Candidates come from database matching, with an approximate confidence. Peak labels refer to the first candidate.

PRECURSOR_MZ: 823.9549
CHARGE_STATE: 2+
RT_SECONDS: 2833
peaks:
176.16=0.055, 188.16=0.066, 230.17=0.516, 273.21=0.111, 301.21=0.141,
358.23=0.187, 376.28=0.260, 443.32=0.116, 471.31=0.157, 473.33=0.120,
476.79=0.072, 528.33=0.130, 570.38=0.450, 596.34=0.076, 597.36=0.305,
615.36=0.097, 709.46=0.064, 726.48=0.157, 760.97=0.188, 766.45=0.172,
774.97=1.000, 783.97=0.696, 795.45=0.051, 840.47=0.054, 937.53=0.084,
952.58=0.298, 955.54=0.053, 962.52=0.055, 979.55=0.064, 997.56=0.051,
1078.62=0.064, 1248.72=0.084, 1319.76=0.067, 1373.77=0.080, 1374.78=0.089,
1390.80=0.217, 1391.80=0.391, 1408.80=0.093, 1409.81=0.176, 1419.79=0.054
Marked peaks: [(376.28, "y1 +K[+229.1629]"), (473.33, "y2 +P"), (570.38, "y3 +P"), (726.48, "y4 +R"), (952.58, "y6 +PE"), (476.79, "y6++"), (301.21, "b1 +[+229.1629]-A"), (358.23, "b2 +G"), (471.31, "b3 +L"), (528.33, "b4 +G"), (709.46, "y4-NH3"), (1078.62, "y8-H3PO4"), (1248.72, "y10-H3PO4"), (597.36, "b5-H3PO4"), (979.55, "b8-H3PO4"), (273.21, "a1"), (443.32, "a3"), (774.97, "prec-H3PO4++"), (230.17, "tag ion")]
Candidates, best first:
- [+229.1629]-AGLGS[+79.9663]PERPPK[+229.1629], probability 0.99
Modifications: a TMT 6/10/11-plex tag on the N-terminus, phosphorylation on S5 and a TMT 6/10/11-plex tag on K11; Mass error: -0.4 ppm; Share of listed intensity explained: 60%; From protein: Coiled-coil domain-containing protein 86 (CCDC86, Q9H6F5); Protein positions: 54-64; Taxon: Homo sapiens; Measured neutral mass: 1645.895 Da; Order not fixed by the main ion series: P6-E7

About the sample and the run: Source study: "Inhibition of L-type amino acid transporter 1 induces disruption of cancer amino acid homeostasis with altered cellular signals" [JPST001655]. This one is from Homo sapiens. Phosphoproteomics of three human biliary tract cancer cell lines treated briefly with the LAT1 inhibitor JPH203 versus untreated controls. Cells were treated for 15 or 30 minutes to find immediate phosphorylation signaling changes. Sample details: material: biliary tract cancer cells; strain: KKU-100; time: 30 min; extract: Fe(III)-IMAC phosphopeptide enrichment. The protein sample was treated with trypsin for digestion. Tandem mass spectra were obtained on Q Exactive.